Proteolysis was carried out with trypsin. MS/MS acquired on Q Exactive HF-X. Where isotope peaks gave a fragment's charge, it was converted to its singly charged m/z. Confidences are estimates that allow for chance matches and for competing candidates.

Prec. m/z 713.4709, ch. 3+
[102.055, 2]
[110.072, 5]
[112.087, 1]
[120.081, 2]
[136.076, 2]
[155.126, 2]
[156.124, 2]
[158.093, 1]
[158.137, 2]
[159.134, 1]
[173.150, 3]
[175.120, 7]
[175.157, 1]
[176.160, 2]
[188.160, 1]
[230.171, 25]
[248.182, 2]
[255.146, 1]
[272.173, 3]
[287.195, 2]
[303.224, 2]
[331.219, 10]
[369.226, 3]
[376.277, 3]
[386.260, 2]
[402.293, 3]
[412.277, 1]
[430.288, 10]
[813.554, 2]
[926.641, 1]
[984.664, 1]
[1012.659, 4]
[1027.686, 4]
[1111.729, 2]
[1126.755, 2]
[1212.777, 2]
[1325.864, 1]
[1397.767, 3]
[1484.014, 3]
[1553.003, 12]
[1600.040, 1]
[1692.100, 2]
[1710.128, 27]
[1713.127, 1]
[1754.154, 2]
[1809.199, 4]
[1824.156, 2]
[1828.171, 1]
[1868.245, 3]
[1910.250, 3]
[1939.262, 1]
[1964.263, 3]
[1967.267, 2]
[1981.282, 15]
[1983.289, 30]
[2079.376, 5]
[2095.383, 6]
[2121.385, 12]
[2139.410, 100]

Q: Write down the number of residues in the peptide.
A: 13 amino acid residues.

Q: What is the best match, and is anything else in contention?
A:
#1 [+229.1629]-TVPQK[+229.1629]VTIAK[+229.1629]IPR (almost certain, 99%)

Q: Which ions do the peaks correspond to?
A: {"230.171": "whole tag", "430.288": "b2", "331.219": "b1", "175.120": "y1", "1027.686": "y7", "1012.659": "b5", "402.293": "a2", "272.173": "y2", "1484.014": "y9", "1692.100": "y11-NH3", "1754.154": "b10", "1111.729": "b6", "303.224": "a1", "813.554": "y5", "1126.755": "y8", "1212.777": "b7", "255.146": "y2-NH3", "984.664": "a5", "112.087": "immonium R-NH3", "158.093": "y1-NH3", "926.641": "y6", "412.277": "b2-H2O", "1325.864": "b8"}

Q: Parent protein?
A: Density-regulated protein (DENR, O43583), residues 110 to 122.